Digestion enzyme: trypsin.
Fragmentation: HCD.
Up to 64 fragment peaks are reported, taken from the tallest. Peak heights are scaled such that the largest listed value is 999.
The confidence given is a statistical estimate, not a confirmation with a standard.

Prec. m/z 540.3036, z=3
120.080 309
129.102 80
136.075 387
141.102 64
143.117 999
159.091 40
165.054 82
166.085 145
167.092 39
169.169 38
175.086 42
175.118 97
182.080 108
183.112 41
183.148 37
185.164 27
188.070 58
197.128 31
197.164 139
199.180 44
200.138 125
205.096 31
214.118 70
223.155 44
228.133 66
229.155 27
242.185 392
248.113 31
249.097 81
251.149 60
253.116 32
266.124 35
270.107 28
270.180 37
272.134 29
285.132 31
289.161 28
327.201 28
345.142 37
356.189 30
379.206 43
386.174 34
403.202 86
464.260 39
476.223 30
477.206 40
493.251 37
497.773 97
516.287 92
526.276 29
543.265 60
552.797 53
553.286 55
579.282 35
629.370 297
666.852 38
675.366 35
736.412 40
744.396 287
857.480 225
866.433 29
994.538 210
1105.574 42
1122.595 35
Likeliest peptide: [+57.0215]-LVNLQHLDLLNNR
Est. probability: 70%
Could also be: none found
Measured neutral mass: 1617.889 Da
Identified fragments: {"143.117": "a1", "175.118": "y1", "200.138": "NL-CO internal", "214.118": "VN internal", "223.155": "HL-CO internal", "228.133": "NL internal", "242.185": "a2", "251.149": "HL internal", "266.124": "QH internal", "270.180": "b2", "272.134": "y2-NH3", "289.161": "y2", "327.201": "VNL internal", "356.189": "NLQ internal", "379.206": "LQH internal", "386.174": "y3-NH3", "403.202": "y3", "493.251": "NLQH internal", "497.773": "y8²⁺", "516.287": "y4", "552.797": "y9-H2O²⁺", "553.286": "y9-NH3²⁺", "629.370": "y5", "666.852": "y11-NH3²⁺", "675.366": "y11²⁺", "744.396": "y6", "857.480": "y7", "994.538": "y8", "1105.574": "y9-NH3", "1122.595": "y9"}